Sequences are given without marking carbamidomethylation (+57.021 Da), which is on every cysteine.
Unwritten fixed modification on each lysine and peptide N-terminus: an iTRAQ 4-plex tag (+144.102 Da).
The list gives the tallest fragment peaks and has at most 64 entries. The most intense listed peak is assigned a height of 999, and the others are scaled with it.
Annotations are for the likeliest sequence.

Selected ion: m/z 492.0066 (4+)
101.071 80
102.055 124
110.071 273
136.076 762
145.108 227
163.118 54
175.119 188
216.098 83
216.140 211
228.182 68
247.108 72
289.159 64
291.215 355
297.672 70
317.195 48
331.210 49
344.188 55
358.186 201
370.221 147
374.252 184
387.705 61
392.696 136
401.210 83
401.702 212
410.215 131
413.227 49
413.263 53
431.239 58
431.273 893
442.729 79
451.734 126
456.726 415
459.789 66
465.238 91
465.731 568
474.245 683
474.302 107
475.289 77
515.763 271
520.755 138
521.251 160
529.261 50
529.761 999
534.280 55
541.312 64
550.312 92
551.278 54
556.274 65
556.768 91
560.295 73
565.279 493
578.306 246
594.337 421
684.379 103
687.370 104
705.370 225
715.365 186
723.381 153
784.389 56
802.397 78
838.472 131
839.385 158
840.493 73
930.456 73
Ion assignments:
291.215,y1
374.252,y2
431.273,y3
216.140,y3++
594.337,y4
297.672,y4++
723.381,y5
431.239,b3
578.306,b4
715.365,b5
358.186,b5++
802.397,b6
401.702,b6++
930.456,b7
465.731,b7++
529.761,b8++
565.279,b9++
413.263,y3-H2O
289.159,y4-NH3++
705.370,y5-H2O
413.227,b3-H2O
560.295,b4-H2O
784.389,b6-H2O
392.696,b6-H2O++
456.726,b7-H2O++
520.755,b8-H2O++
521.251,b8-NH3++
556.274,b9-H2O++
556.768,b9-NH3++
550.312,a4
687.370,a5
216.098,int SQ
101.071,Imm-Q
102.055,Imm-E
110.071,Imm-H
136.076,Imm-Y
145.108,tag ion
Top candidate: QGTFHSQQALEYGT[-18.0106]K [90%]
PTMs: dehydration on T14; Elemental formula: C82[13C]6H133N23[15N]2O26; Calculated monoisotopic mass: 1963.9996 Da; Explained intensity: 73%; Bond coverage: 12 of 14; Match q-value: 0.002; Species: Mus musculus; Precursor neutral mass: 1963.997 Da; Order not shown by the fragments: Q1-T3

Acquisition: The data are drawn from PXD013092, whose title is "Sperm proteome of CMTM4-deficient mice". Source organism: Mus musculus. The sample: material: sperm; itraq mix: Cmtm4 knockout and wild type. For digestion, trypsin was used. The peptides were measured on Q Exactive.